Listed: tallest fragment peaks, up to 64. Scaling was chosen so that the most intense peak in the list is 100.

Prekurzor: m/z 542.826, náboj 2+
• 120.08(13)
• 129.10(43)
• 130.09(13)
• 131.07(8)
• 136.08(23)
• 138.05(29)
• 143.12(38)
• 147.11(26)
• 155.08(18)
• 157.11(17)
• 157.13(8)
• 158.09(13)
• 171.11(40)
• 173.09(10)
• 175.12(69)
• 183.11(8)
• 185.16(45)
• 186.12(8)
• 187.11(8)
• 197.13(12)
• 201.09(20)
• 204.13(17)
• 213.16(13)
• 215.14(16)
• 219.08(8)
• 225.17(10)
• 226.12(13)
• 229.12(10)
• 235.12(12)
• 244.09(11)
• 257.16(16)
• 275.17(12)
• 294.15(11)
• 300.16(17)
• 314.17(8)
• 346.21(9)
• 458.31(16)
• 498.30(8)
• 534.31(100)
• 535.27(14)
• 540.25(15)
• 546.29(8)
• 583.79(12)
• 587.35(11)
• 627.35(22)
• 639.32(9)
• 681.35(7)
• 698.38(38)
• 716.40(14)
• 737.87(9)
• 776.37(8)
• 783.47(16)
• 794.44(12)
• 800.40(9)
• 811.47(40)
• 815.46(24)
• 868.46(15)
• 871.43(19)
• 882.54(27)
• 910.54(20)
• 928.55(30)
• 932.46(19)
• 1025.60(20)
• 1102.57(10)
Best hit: RLVEEALVR
Confidence in the match: high, 99%
Alternatives: nothing close
Modified residues: none | Chemical formula: C47H85N15O14 | Matched intensity: 42% | Bonds covered: 8 of 8 | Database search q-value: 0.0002 | Source protein: Uncharacterized protein (AXG93_399s1250, A0A176WL04) | Location: 2115-2123 | Protein's organism: Marchantia polymorpha | Neutral mass: 1083.637 Da
What each peak is:
| m/z | ion |
|---|---|
| 157.11 | y1-H2O |
| 158.09 | y1-NH3 |
| 175.12 | y1 |
| 257.16 | y2-NH3 |
| 314.17 | int EAL |
| 458.31 | y4 |
| 498.30 | b4 |
| 534.31 | prec-NH3++ |
| 587.35 | y5 |
| 627.35 | b5 |
| 681.35 | b6-NH3 |
| 698.38 | b6 |
| 716.40 | y6 |
| 783.47 | a7 |
| 794.44 | b7-NH3 |
| 811.47 | b7 |
| 815.46 | y7 |
| 882.54 | a8 |
| 910.54 | b8 |
| 928.55 | y8 |

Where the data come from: The sample was prepared from Marchantia polymorpha. The peptides come from proteins digested with trypsin. Measured on Orbitrap Exploris 480 (HCD).